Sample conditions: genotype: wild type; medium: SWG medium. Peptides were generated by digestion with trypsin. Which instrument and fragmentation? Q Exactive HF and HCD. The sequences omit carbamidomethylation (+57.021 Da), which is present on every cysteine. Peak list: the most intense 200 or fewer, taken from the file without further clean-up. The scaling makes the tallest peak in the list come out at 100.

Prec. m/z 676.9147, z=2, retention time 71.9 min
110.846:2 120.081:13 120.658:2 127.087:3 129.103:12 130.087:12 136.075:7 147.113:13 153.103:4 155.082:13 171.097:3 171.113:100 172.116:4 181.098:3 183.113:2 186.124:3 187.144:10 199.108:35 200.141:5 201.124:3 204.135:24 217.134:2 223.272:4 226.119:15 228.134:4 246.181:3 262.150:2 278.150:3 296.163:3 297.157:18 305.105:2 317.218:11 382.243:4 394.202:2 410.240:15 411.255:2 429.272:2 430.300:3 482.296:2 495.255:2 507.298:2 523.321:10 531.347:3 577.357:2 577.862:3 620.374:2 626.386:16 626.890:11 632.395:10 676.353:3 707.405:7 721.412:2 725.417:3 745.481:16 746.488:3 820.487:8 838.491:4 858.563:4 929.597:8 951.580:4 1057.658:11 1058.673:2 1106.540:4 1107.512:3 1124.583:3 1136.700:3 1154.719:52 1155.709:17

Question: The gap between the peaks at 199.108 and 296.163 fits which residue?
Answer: With a residue mass of 97.053, proline (P) matches the gap of 97.055.

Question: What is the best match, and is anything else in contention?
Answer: TPPGAAIITTLLGK, 99%

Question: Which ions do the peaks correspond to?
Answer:
- 147.11: y1
- 204.14: y2
- 317.22: y3
- 430.30: y4
- 531.35: y5
- 632.40: y6
- 745.48: y7
- 858.56: y8
- 929.60: y9
- 1057.66: y11
- 1154.72: y12
- 577.86: y12(2+)
- 626.39: y13(2+)
- 199.11: b2
- 296.16: b3
- 495.26: b6
- 721.41: b8
- 129.10: y1-H2O
- 130.09: y1-NH3
- 186.12: y2-H2O
- 1136.70: y12-H2O
- 181.10: b2-H2O
- 278.15: b3-H2O
- 171.11: a2
- 127.09: PG-CO internal
- 155.08: PG internal
- 226.12: PGA internal
- 297.16: PGAA internal
- 410.24: PGAAI internal
- 429.27: IITT internal
- 523.32: PGAAII internal
- 172.12: a2 13C
- 626.89: y13(2+) 13C
- 746.49: y7 13C

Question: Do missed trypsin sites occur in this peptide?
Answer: No.

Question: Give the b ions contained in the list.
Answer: b2, b3, b6 and b8.